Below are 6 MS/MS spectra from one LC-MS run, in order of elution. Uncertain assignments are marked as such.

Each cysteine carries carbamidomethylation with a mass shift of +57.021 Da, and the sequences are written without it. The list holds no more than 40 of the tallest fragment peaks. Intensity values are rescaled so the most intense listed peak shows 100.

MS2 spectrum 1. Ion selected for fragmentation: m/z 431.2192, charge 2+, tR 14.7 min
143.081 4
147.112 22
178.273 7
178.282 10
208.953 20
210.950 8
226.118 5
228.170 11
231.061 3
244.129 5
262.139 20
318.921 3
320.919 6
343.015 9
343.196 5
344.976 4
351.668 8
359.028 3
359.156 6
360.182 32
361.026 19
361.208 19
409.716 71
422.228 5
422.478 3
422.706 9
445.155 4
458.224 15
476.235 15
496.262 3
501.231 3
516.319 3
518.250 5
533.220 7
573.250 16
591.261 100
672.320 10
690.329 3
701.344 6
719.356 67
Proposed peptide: [+43.0058]-VKDDVDK, probability 90%
Share of listed intensity explained: 63%; Stretches of unproven order: none
Peak assignments: 147.11 y1+ | 262.14 y2+ | 361.21 y3+ | 476.24 y4+ | 591.26 y5+ | 719.36 y6+ | 360.18 y6++ | 143.08 b1+ | 501.23 b4+ | 244.13 y2-H2O+ | 343.20 y3-H2O+ | 458.22 y4-H2O+ | 573.25 y5-H2O+ | 701.34 y6-H2O+ | 351.67 y6-NH3++ | 422.71 parent-NH3++ | 231.06 int. DD | 359.16 int. KDD | 445.16 int. DDVD

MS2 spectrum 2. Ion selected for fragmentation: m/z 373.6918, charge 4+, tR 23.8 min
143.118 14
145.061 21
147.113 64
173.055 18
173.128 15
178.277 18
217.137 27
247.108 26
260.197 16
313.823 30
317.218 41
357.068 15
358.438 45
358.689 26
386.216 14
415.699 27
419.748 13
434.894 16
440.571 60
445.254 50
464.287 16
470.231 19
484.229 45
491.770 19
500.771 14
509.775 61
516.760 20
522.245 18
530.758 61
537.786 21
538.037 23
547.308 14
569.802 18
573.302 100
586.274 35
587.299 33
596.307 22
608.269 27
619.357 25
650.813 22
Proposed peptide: [+43.0058]-EYERNRHFGLK, probability 75%
Peak assignments: 147.11 y1+ | 260.20 y2+ | 317.22 y3+ | 464.29 y4+ | 386.22 y9+++ | 440.57 y10+++ | 173.06 b1+ | 608.27 b9-NH3++ | 145.06 a1+

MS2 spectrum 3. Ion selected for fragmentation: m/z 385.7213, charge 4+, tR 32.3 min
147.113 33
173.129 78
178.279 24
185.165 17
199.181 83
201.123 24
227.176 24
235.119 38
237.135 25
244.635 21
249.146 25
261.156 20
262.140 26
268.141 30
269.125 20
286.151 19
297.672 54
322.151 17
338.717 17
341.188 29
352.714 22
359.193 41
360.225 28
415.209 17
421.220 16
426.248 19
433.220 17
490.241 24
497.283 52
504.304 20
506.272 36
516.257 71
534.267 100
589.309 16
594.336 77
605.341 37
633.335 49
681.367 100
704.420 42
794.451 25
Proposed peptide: SLLRPHFLNTPDK via the M+2 peak, probability 90%
Share of listed intensity explained: 21%; Stretches of unproven order: S1-L2, L3-H6, L8-T10
Peak assignments: 147.11 y1+ | 262.14 y2+ | 359.19 y3+ | 201.12 b2+ | 704.42 b6+ | 352.71 b6++ | 426.25 b7++ | 173.13 a2+ | 504.30 int. LRPH

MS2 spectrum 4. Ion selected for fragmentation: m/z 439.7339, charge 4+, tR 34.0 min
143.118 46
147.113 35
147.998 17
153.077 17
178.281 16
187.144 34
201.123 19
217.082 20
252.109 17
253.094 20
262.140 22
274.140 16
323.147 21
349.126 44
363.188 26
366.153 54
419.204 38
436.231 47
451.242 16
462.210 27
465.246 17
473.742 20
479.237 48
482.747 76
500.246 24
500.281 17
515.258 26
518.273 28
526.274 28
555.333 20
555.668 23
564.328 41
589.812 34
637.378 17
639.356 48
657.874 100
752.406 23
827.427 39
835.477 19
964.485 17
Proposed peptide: [+43.0058]-HANIVTLHDIVHTDK, probability 85%
Share of listed intensity explained: 49%; Stretches of unproven order: H1-A2, T6-L7, D9-V11
Peak assignments: 147.11 y1+ | 262.14 y2+ | 363.19 y3+ | 500.25 y4+ | 827.43 y7+ | 964.49 y8+ | 482.75 y8++ | 589.81 y10++ | 252.11 b2+ | 366.15 b3+ | 479.24 b4+ | 473.74 y8-H2O++ | 349.13 b3-NH3+ | 462.21 b4-NH3+ | 153.08 a1+ | 451.24 a4+ | 201.12 int. VT | 217.08 int. TD | 253.09 int. HD | 465.25 int. HDIV

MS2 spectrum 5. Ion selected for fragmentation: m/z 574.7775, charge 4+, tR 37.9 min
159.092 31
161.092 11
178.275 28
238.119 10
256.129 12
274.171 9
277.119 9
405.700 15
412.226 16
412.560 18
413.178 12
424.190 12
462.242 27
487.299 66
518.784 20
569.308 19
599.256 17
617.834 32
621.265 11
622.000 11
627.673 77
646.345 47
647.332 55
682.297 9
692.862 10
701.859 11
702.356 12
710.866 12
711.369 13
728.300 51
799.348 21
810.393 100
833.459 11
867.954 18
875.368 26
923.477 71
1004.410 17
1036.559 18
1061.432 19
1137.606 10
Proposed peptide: TSSHWEFEGPTIIYCPSRK via the M+1 peak, probability 99%
Share of listed intensity explained: 79%; Organism: Homo sapiens; Stretches of unproven order: T1-H4, P16-K19
Peak assignments: 487.30 y4+ | 647.33 y5+ | 810.39 y6+ | 405.70 y6++ | 923.48 y7+ | 462.24 y7++ | 1036.56 y8+ | 518.78 y8++ | 1137.61 y9+ | 569.31 y9++ | 617.83 y10++ | 412.23 y10+++ | 646.35 y11++ | 710.87 y12++ | 413.18 b4+ | 599.26 b5+ | 728.30 b6+ | 875.37 b7+ | 1004.41 b8+ | 1061.43 b9+ | 701.86 y12-H2O++ | 702.36 y12-NH3++ | 621.27 b11-H2O++ | 161.09 a2+ | 238.12 int. GPT-H2O | 256.13 int. GPT | 277.12 int. EF | 159.09 immonium W | 412.56 y10+++ M+1 | 711.37 y12++ M+1

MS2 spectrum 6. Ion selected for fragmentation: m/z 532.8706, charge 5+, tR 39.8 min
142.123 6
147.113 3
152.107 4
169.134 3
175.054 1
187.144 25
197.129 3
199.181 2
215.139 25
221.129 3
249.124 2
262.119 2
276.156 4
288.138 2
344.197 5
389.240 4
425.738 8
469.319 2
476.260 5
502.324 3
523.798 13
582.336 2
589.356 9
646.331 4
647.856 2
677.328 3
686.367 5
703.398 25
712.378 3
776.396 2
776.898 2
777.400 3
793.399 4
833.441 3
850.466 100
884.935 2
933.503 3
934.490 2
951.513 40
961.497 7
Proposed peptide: [+43.0058]-ERFLGFVDTEEMTGTHLHRTIK, probability 25%
Peak assignments: 147.11 y1+ | 582.34 y10++ | 647.86 y11++ | 712.38 y12++ | 776.90 y13++ | 884.94 y15++ | 646.33 b5+ | 793.40 b6+ | 777.40 y13++ M+1

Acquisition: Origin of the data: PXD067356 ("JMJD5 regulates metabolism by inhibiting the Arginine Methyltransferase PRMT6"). The study's record names Homo sapiens and Mus musculus. Sample conditions: genotype: JMJD5 wild type. The enzyme used for digestion was trypsin. How were the spectra acquired? On Orbitrap Fusion Lumos, using HCD.